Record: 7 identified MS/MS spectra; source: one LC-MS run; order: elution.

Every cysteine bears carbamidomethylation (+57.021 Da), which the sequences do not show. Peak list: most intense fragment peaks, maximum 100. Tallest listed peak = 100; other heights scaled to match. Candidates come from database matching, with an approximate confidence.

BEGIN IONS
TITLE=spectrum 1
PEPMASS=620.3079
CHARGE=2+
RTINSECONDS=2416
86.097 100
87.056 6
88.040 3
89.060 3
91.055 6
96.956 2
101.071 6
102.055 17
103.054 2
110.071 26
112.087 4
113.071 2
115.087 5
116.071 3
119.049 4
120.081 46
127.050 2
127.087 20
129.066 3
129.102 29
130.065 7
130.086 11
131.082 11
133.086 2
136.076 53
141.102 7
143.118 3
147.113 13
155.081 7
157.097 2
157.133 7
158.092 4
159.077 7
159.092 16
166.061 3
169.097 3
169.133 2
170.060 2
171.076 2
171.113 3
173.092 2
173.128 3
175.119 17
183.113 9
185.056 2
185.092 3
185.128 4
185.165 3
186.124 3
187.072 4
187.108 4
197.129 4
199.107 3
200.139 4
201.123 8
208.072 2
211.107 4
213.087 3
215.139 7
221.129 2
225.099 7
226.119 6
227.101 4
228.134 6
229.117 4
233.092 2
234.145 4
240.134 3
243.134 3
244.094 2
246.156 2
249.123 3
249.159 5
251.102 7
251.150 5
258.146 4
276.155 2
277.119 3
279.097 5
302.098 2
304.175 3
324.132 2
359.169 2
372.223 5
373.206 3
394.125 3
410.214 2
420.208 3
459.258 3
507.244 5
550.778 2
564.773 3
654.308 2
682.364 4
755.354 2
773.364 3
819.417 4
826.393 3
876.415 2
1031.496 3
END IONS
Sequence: LNWATFSSGEK, highly likely, 90%
PTMs: none | Share of listed intensity explained: 40% | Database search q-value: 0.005
Ion assignments:
86.097 → immonium L/I
87.056 → immonium N
102.055 → immonium E
120.081 → immonium F
129.102 → y1-H2O
130.086 → y1-NH3
147.113 → y1
159.092 → immonium W
200.139 → a2
211.107 → b2-NH3
228.134 → b2
258.146 → y2-H2O
276.155 → y2
359.169 → int(WAT)
420.208 → y4
507.244 → y5
654.308 → y6
755.354 → y7
826.393 → y8

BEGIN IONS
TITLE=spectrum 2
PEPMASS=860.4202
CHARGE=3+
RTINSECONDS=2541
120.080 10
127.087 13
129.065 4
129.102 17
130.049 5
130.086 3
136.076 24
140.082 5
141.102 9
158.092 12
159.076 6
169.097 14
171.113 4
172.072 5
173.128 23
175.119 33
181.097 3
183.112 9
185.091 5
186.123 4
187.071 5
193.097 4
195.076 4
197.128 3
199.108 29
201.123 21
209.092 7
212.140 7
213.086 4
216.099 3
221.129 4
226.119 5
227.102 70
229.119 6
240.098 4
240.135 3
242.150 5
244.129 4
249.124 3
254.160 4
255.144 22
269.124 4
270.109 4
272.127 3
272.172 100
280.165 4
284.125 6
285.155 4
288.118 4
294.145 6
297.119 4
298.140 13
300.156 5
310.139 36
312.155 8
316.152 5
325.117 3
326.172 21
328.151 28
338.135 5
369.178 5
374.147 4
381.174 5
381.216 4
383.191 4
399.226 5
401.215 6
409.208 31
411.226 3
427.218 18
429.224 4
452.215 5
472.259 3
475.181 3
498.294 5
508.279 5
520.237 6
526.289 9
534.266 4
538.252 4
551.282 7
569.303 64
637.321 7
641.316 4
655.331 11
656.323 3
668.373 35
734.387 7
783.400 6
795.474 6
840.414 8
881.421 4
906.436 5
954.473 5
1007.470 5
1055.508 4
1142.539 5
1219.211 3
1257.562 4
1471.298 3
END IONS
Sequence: AAPETVVEPEVTVDSTNGDVPAEPR, almost certain, 99%
PTMs: none | Share of listed intensity explained: 49% | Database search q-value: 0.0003
Ion assignments:
158.092 → y1-NH3
175.119 → y1
212.140 → a3
240.135 → b3
254.160 → y2-H2O
255.144 → y2-NH3
272.127 → int(GDV)
272.172 → y2
285.155 → y5 2+
298.140 → int(APE)
310.139 → int(PET-H2O)
312.155 → int(DVP)
316.152 → int(TVD)
326.172 → y6-NH3 2+
328.151 → int(PET)
369.178 → b4
383.191 → y7-H2O 2+
401.215 → y3
427.218 → int(PETV)
452.215 → b5-H2O
472.259 → y4
526.289 → int(PETVV)
551.282 → b6-H2O
569.303 → b6
641.316 → int(PEVTVD)
655.331 → int(PETVVE)
668.373 → b7
783.400 → y7
840.414 → y8
954.473 → y9
1055.508 → y10
1142.539 → y11
1257.562 → y12

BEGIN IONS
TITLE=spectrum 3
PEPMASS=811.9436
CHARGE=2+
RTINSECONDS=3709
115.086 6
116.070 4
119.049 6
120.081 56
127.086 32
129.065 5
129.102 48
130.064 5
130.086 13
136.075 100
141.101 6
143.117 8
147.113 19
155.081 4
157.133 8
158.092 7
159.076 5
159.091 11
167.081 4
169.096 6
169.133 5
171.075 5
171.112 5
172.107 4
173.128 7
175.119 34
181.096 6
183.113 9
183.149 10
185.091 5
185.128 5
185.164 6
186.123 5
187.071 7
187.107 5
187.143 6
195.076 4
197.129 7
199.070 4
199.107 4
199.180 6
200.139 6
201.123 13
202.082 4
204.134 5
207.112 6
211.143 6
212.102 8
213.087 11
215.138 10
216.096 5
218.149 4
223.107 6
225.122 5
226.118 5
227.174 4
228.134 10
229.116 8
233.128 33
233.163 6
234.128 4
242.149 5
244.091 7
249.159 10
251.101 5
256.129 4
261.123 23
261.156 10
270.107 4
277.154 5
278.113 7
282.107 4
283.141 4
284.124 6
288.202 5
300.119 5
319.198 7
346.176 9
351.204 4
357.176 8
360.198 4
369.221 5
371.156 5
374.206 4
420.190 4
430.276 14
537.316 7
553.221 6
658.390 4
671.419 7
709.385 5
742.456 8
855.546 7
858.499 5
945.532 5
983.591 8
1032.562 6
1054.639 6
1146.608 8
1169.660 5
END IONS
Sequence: LSYLNSSSIIDAALR, almost certain, 99%
PTMs: none | Share of listed intensity explained: 25% | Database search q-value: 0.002
Ion assignments:
136.075 → immonium Y
158.092 → y1-NH3
173.128 → a2
175.119 → y1
183.113 → b2-H2O
201.123 → b2
288.202 → y2
346.176 → b3-H2O
430.276 → y4
658.390 → y6
858.499 → y8
945.532 → y9
1032.562 → y10
1146.608 → y11

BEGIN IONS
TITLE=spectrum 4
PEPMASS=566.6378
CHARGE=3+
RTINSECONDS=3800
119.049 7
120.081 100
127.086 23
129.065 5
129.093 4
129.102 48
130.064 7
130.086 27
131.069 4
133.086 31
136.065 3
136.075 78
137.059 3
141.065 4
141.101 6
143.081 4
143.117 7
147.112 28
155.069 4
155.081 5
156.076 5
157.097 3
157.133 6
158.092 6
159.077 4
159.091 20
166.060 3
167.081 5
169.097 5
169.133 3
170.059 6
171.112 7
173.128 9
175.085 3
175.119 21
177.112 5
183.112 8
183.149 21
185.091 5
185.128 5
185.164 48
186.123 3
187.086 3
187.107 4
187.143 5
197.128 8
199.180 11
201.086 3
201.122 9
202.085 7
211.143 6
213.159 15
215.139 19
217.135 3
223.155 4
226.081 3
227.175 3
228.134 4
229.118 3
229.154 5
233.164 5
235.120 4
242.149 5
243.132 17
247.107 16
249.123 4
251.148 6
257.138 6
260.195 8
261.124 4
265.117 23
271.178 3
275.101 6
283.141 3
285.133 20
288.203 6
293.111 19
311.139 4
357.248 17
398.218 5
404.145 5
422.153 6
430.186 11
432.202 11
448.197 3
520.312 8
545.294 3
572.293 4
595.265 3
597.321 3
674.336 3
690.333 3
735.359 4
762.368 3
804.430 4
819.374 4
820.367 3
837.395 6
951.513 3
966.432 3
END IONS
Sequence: VLEYELFHFYPIK, almost certain, 99%
PTMs: none | Share of listed intensity explained: 43% | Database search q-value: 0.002
Ion assignments:
120.081 → immonium F
129.102 → y1-H2O
130.086 → y1-NH3
136.075 → immonium Y
147.112 → y1
185.164 → a2
213.159 → b2
260.195 → y2
357.248 → y3
398.218 → int(LFH)
404.145 → int(EYE-H2O)
422.153 → int(EYE)
432.202 → int(FHF)
448.197 → int(HFY)
520.312 → y4
595.265 → int(FHFY)
597.321 → y9 2+
804.430 → y6
951.513 → y7

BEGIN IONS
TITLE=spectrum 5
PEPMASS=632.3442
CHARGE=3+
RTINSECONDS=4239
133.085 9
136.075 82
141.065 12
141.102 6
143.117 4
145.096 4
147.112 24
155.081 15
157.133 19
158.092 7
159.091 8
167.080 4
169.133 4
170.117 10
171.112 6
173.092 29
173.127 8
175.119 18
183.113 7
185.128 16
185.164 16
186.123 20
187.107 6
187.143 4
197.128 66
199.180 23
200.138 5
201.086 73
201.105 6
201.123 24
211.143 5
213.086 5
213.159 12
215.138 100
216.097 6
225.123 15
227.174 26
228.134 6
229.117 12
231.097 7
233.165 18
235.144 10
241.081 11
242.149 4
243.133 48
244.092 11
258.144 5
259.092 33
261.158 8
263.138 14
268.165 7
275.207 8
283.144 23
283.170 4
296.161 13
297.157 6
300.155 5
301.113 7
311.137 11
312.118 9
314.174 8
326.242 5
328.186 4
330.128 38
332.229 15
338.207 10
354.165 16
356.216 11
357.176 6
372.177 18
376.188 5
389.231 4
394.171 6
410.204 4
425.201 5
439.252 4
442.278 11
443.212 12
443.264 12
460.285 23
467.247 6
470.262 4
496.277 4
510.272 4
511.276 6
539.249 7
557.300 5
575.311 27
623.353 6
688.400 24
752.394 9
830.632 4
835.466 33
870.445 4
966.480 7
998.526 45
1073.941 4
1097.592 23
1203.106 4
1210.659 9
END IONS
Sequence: ELAEELLVYFIDQGKK, almost certain, 99%
PTMs: none | Share of listed intensity explained: 47% | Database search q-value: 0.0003
Ion assignments:
136.075 → immonium Y
147.112 → y1
215.138 → a2
225.123 → b2-H2O
243.133 → b2
275.207 → y2
296.161 → b3-H2O
301.113 → int(DQG)
312.118 → int(AEE-H2O)
314.174 → b3
326.242 → int(LLV)
330.128 → int(AEE)
332.229 → y3
338.207 → int(ELL-H2O)
354.165 → int(EEL-H2O)
356.216 → int(ELL)
357.176 → int(IDQ)
372.177 → int(EEL)
376.188 → int(FID)
410.204 → int(VYF)
425.201 → b4-H2O
442.278 → y4-H2O
443.212 → b4
443.264 → y4-NH3
460.285 → y4
539.249 → int(YFID)
557.300 → y5-H2O
575.311 → y5
688.400 → y6
835.466 → y7
998.526 → y8
1097.592 → y9

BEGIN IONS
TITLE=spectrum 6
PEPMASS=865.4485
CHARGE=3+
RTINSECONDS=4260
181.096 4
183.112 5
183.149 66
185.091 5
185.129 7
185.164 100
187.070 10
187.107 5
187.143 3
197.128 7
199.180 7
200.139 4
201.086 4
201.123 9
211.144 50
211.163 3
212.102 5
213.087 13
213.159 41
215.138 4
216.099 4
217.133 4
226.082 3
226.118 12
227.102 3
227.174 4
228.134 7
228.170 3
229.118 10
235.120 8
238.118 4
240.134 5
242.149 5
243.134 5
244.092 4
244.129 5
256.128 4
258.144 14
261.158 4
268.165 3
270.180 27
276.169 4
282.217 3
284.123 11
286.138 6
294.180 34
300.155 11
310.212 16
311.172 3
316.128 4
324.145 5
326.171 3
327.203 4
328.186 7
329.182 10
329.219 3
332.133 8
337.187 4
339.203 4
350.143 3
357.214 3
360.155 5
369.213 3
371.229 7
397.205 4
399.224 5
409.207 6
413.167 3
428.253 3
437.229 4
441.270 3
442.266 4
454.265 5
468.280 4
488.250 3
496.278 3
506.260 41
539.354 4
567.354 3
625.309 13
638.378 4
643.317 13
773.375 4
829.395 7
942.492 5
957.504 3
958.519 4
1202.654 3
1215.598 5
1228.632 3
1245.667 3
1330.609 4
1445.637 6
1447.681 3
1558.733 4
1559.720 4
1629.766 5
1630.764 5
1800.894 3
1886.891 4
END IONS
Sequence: VIGEPIVSGLALDDSWLWHPDFK, almost certain, 99%
PTMs: none | Share of listed intensity explained: 54% | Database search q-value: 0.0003
Ion assignments:
185.164 → a2
213.159 → b2
226.118 → int(VSG-H2O)
240.134 → int(SGL-H2O)
242.149 → int(GLA)
244.129 → int(VSG)
258.144 → int(SGL)
270.180 → b3
276.169 → y2-H2O
284.123 → int(GEP)
294.180 → y2
300.155 → int(IGE)
310.212 → int(PIV)
329.182 → int(SGLA)
350.143 → int(HPD)
357.214 → int(IVSG)
360.155 → int(PDF)
371.229 → a4
397.205 → int(IGEP)
399.224 → b4
409.207 → y3
437.229 → int(LWH)
454.265 → int(PIVSG)
468.280 → a5
488.250 → y4-H2O
496.278 → b5
506.260 → y4
625.309 → y5-H2O
643.317 → y5
829.395 → y6
942.492 → y7
1215.598 → y9
1330.609 → y10
1445.637 → y11
1558.733 → y12
1629.766 → y13
1630.764 → y13 isotope
1886.891 → y16

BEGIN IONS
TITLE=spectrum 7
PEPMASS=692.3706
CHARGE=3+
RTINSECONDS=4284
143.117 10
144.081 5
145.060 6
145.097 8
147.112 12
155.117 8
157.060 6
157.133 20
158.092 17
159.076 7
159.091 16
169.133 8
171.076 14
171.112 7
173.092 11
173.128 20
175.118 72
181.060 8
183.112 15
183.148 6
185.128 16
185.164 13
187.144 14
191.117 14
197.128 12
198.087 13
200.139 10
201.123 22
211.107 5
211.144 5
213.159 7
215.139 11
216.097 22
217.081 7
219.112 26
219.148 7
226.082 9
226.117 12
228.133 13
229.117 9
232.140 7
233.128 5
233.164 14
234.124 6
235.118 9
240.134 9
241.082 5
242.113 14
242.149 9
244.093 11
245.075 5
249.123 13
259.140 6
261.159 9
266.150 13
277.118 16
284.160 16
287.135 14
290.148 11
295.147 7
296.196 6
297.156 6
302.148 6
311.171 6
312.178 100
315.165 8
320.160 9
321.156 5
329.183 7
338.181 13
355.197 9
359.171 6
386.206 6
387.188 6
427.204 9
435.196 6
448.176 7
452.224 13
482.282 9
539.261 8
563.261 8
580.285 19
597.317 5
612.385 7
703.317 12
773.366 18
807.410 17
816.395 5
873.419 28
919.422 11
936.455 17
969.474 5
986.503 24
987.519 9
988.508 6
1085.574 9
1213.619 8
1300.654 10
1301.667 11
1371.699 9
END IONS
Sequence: LSTAFAIASGAVLGLFEDHR, almost certain, 99%
PTMs: none | Share of listed intensity explained: 42% | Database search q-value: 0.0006
Ion assignments:
158.092 → y1-NH3
173.128 → a2
175.118 → y1
183.112 → b2-H2O
198.087 → int(ASG-H2O)
201.123 → b2
216.097 → int(ASG)
228.133 → int(GAV)
284.160 → b3-H2O
287.135 → int(ASGA)
290.148 → int(AFA)
295.147 → y2-NH3
302.148 → int(TAF-H2O)
312.178 → y2
315.165 → int(SGAV)
320.160 → int(TAF)
329.183 → int(IASG)
355.197 → b4-H2O
427.204 → y3
703.317 → y5
816.395 → y6
873.419 → y7
969.474 → y8-NH3
986.503 → y8
1085.574 → y9
1213.619 → y11
1300.654 → y12
1301.667 → y12 isotope
1371.699 → y13

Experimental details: Enzyme used for proteolysis: trypsin. Fragment ions were generated by HCD.